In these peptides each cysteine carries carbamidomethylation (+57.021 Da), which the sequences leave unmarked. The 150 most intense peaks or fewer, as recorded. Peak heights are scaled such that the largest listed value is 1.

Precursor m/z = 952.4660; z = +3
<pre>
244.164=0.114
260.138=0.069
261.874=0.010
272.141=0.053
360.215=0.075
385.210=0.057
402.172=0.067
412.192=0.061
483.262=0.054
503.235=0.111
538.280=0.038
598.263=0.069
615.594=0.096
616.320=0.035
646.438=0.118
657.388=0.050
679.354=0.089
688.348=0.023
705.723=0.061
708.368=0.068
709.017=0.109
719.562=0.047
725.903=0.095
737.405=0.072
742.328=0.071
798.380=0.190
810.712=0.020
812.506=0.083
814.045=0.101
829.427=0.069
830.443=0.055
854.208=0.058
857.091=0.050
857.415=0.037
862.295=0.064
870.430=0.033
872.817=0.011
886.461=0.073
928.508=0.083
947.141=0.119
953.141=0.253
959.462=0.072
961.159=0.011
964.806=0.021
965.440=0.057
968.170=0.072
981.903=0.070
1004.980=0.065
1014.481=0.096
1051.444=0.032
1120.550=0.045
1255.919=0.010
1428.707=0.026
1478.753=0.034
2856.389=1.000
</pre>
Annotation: y2 244.164, y6 657.388, y8 829.427, y9 928.508, y20++ 1120.550, b4 503.235, b5 616.320, b14-NH3++ 798.380, b17-H2O++ 1004.980, a2 260.138
Possible peptides:
1. WTQSLANETTHETIWEVGDLVSNPK [probable]
Formula: C126H191N33O43
Theoretical neutral mass: 2854.3774 Da
Mass error: -0.4 ppm
Share of listed intensity explained: 18%
Backbone bonds with an ion: 6 of 24
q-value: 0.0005
Protein match: Oxysterol-binding protein homolog 3 (OSH3, P38713)
Organism: Saccharomyces cerevisiae

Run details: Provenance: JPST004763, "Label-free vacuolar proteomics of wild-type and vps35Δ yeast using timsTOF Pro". Source species: Saccharomyces cerevisiae. Protein cleavage by trypsin. Recorded on timsTOF Pro.